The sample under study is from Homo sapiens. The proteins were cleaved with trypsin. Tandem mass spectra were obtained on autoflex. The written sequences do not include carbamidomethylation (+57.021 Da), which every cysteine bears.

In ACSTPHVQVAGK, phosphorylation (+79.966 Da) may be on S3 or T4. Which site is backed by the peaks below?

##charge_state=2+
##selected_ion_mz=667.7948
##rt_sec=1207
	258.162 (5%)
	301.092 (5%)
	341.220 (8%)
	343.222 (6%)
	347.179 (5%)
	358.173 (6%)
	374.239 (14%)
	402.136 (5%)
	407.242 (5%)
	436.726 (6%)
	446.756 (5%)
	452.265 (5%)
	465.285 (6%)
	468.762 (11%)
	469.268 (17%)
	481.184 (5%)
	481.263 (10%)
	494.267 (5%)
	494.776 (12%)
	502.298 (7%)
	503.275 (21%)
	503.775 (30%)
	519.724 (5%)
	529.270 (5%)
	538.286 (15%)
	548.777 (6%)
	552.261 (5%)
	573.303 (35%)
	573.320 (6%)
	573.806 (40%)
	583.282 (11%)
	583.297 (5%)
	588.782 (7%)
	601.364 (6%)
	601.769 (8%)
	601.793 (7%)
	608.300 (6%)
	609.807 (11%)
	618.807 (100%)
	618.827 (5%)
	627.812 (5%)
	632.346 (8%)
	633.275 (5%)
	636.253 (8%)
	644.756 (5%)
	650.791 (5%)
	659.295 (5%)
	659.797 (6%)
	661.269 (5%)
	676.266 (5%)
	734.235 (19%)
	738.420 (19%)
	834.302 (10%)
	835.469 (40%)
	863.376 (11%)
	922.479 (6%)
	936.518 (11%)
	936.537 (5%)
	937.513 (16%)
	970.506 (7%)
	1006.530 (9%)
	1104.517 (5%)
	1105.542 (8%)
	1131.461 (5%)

ion(s): y9^2 at 468.762 and y9 at 936.518 | fits: S3 | does not fit: T4. The answer is S3, corresponding to ACS(ph)TPHVQVAGK.

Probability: 95%
Peaks accounted for: 374.239: y4, 502.298: y5, 601.364: y6, 738.420: y7, 835.469: y8, 936.518: y9, 468.762: y9^2, 552.261: y10^2, 734.235: b6, 481.184: b8^2, 1131.461: b10, 503.275: y10-H3PO4^2, 583.297: y11-H3PO4^2, 301.092: b3-H3PO4, 636.253: b6-H3PO4, 863.376: b8-H3PO4, 618.807: parent-H3PO4^2, 659.295: parent-NH3^2, 632.346: internal PHVQVA, 659.797: parent-NH3^2 iso1